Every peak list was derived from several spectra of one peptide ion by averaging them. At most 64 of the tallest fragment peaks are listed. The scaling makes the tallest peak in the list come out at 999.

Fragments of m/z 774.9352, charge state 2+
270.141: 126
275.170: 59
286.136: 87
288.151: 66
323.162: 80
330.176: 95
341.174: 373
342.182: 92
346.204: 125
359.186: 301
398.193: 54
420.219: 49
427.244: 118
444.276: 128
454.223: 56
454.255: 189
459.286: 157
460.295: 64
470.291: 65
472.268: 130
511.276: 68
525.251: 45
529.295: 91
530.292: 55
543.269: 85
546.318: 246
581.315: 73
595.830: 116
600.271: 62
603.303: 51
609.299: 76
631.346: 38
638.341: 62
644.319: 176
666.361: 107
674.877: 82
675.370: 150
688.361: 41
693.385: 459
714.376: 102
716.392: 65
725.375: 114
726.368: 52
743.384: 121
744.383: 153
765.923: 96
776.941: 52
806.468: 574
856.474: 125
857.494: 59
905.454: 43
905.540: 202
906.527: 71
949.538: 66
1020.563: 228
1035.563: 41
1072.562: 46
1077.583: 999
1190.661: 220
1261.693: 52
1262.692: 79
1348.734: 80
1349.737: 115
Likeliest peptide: SLSALGDVIFSLAQK
Confidence in the match: 99%
Lower-ranked matches: none found
PTMs: none
Chemical formula: C70H117N17O22
Monoisotopic mass: 1547.8559 Da
Intensity explained: 80%
Stretches of unproven order: S1-L2, Q14-K15
Identified fragments: b3-H2O+ at 270.141; y2+ at 275.170; internal LGD at 286.136; b3+ at 288.151; b4-H2O+ at 341.174; b4-H2O+ isotope at 342.182; y3+ at 346.204; b4+ at 359.186; y8-H2O++ at 444.276; b5-H2O+ at 454.255; y4+ at 459.286; y4+ isotope at 460.295; b5+ at 472.268; b6-H2O+ at 511.276; b6+ at 529.295; y10-H2O++ at 530.292; y5+ at 546.318; y11++ at 595.830; y12++ at 631.346; b7+ at 644.319; y13-NH3++ at 666.361; y13++ at 674.877; y6-H2O+ at 675.370; y6+ at 693.385; b8-H2O+ at 725.375; b8-H2O+ isotope at 726.368; b8+ at 743.384; prec-H2O++ at 765.923; y7+ at 806.468; b9+ at 856.474; y8+ at 905.540; y9+ at 1020.563; b11-H2O+ at 1072.562; y10+ at 1077.583; y11+ at 1190.661; y12+ at 1261.693; y12+ isotope at 1262.692; y13+ at 1348.734; y13+ isotope at 1349.737

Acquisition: Sample organism: Zea mays. Precursor fragmentation: CID.